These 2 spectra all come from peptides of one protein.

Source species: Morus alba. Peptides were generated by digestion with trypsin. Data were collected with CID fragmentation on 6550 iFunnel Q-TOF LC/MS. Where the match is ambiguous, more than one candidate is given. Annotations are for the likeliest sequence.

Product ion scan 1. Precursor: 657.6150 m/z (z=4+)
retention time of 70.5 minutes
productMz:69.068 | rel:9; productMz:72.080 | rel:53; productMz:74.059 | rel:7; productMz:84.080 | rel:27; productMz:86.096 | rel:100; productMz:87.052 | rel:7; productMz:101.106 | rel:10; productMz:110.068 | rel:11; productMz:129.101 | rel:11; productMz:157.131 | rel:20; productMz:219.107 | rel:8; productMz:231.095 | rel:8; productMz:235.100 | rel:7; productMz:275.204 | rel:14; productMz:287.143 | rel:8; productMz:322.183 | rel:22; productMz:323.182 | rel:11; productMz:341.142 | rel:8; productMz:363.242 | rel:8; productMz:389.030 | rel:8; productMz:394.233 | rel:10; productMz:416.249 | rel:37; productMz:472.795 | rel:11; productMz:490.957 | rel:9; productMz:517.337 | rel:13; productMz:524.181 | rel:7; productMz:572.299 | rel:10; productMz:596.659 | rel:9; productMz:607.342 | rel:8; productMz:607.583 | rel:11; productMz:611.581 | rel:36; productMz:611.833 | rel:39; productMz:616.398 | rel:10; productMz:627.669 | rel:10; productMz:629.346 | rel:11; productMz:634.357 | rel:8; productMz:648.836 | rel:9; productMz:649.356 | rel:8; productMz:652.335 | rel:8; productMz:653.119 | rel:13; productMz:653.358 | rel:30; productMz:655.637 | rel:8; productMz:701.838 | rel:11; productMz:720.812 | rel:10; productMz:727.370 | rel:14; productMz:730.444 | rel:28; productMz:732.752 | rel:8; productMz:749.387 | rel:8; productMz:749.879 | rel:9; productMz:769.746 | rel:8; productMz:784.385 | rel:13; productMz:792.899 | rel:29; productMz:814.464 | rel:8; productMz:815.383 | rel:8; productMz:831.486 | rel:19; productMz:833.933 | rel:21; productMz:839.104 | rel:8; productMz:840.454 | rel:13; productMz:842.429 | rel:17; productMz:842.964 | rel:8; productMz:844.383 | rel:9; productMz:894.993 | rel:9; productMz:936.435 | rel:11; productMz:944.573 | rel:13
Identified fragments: 74.059 [y1(2+)], 275.204 [y2], 517.337 [y4], 616.398 [y5], 730.444 [y6], 831.486 [y7], 416.249 [y7(2+)], 944.573 [y8], 472.795 [y8(2+)], 596.659 [y16(3+)], 634.357 [y17(3+)], 611.581 [y21(4+)], 322.183 [b3], 727.370 [b6], 840.454 [b7], 749.387 [b13(2+)], 792.899 [b14(2+)], 842.429 [b15(2+)], 129.101 [y1-18], 814.464 [y7-17], 784.385 [b14-17(2+)], 833.933 [b15-17(2+)], 157.131 [a2], 653.119 [parent-18(4+)], 653.358 [parent-17(4+)], 72.080 [immonium V], 84.080 [immonium K-17], 86.096 [immonium L/I], 101.106 [immonium K], 110.068 [immonium H], 611.833 [y21(4+) isotope]
Proposed sequence: LAHLYEIGEDKDLSVLTNVELKK (almost certain)

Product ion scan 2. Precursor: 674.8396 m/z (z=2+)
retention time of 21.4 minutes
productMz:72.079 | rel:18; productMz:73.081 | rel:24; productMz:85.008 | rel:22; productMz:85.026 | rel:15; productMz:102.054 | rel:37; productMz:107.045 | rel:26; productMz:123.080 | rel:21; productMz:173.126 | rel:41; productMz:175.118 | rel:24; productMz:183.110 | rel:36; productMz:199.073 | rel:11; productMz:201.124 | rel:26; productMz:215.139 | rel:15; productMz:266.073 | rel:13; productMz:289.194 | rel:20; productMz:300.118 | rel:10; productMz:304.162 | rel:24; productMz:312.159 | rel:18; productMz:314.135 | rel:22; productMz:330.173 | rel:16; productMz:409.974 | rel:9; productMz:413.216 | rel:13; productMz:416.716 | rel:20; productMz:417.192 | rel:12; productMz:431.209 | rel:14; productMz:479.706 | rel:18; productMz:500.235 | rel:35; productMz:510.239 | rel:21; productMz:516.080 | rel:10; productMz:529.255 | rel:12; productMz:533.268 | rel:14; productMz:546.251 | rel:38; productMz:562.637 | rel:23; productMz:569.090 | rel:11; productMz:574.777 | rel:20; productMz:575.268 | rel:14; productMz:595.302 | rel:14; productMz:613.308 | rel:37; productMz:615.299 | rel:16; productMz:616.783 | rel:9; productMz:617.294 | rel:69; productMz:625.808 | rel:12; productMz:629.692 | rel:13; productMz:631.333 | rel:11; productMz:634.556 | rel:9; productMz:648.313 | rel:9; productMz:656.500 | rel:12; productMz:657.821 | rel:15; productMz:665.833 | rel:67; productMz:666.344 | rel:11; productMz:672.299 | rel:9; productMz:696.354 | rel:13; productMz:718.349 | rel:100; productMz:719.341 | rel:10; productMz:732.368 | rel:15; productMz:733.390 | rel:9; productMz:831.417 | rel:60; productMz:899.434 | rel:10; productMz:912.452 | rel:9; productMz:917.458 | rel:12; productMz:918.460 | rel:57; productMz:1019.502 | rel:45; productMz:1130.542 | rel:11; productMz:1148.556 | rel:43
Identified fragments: 175.118 [y1], 304.162 [y2], 546.251 [y4], 617.294 [y5], 718.349 [y6], 831.417 [y7], 918.460 [y8], 1019.502 [y9], 1148.556 [y10], 574.777 [y10(2+)], 201.124 [b2], 431.209 [b4], 631.333 [b6], 732.368 [b7], 917.458 [b9], 1130.542 [y10-18], 616.783 [y11-17(2+)], 183.110 [b2-18], 312.159 [b3-18], 500.235 [b5-18], 613.308 [b6-18], 899.434 [b9-18], 173.126 [a2], 665.833 [parent-18(2+)], 215.139 [LT internal], 72.079 [immonium V], 102.054 [immonium E]
Proposed sequence: VTETSLTANQER (almost certain)

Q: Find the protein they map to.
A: Lysosomal alpha-mannosidase (L484_008686, W9R0K3, Morus notabilis).

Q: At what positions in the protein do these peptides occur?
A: LAHLYEIGEDKDLSVLTNVELKK (800-822), VTETSLTANQER (832-843).

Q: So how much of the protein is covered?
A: 4%, that is 35 of 901 residues.